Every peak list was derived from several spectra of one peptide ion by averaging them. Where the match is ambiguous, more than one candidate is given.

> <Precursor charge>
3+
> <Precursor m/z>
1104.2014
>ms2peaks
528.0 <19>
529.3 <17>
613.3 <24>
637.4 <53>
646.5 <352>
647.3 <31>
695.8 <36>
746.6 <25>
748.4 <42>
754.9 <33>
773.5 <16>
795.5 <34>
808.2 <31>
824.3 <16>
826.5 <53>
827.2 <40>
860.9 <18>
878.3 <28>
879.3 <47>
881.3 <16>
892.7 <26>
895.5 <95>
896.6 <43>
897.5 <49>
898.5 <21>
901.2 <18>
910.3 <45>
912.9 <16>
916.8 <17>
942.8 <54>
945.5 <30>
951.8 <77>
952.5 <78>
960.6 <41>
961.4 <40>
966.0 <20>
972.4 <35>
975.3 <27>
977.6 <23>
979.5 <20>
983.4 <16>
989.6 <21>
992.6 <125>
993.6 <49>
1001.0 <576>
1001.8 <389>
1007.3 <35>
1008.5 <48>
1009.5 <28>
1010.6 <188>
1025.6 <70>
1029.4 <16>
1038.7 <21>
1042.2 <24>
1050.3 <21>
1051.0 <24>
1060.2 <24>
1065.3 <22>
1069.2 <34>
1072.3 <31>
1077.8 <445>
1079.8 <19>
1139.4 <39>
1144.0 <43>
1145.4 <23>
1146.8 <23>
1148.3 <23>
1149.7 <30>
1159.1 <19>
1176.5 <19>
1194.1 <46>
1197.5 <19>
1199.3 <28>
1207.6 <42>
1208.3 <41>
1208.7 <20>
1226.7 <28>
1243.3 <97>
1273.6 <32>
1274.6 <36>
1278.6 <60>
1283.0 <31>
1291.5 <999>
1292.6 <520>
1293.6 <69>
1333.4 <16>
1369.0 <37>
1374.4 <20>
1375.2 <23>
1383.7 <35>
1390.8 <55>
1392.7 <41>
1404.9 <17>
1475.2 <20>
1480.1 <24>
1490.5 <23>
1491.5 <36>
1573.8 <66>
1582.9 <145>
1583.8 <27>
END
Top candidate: AGSVIVDLAAQNGGNC[Carbamidomethyl]EYTVPGEIFTTENGVK, very strong
Modified residues: carbamidomethylation on C16
Elemental formula: C142H224N38O51S
Calculated mass: 3309.5823 Da
From protein: NAD(P) transhydrogenase subunit alpha (pntA, P07001)
Position in protein: 277-308
Organism: Escherichia coli
Fragment matches:
ion	m/z
y12(2+)	646.5
y7	748.4
b9	826.5
y8	895.5
y8 M+1	896.6
b10	897.5
b10 M+1	898.5
b20(2+)	1010.6
b11	1025.6
y22(2+)	1207.6
y23(2+)	1243.3
y24(2+)	1278.6
y12	1291.5
y12 M+1	1292.6
y13	1390.8
y26(2+)	1392.7
b31(2+) or y30-H2O(2+)	1582.9

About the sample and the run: In terms of species, the sample is from Escherichia coli. The data were collected using CID fragmentation. Fragment m/z values are accurate only to about 0.5.